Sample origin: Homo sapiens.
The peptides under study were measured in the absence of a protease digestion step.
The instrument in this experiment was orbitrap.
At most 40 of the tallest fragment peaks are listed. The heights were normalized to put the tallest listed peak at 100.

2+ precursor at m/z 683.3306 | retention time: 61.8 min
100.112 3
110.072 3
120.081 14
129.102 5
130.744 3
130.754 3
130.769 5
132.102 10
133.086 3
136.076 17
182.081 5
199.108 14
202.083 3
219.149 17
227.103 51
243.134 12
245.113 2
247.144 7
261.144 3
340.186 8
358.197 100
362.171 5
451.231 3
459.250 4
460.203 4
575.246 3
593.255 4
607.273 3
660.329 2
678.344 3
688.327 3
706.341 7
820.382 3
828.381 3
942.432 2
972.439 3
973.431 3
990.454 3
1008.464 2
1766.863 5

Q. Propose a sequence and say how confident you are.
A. FVDSSGINSTPEL
Reliability: 0.99

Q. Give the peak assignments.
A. 120.08 = imm(F) | 132.10 = y(1) | 199.11 = internal TP | 202.08 = internal NS | 219.15 = a(2) | 227.10 = internal PE | 243.13 = y(2)-H2O | 247.14 = b(2) | 261.14 = y(2) | 340.19 = y(3)-H2O | 358.20 = y(3) | 362.17 = b(3) | 459.25 = y(4) | 575.25 = b(6)-H2O | 593.26 = b(6) | 678.34 = a(7) | 688.33 = b(7)-H2O | 706.34 = b(7) | 820.38 = b(8) | 990.45 = b(10)-H2O | 1008.46 = b(10)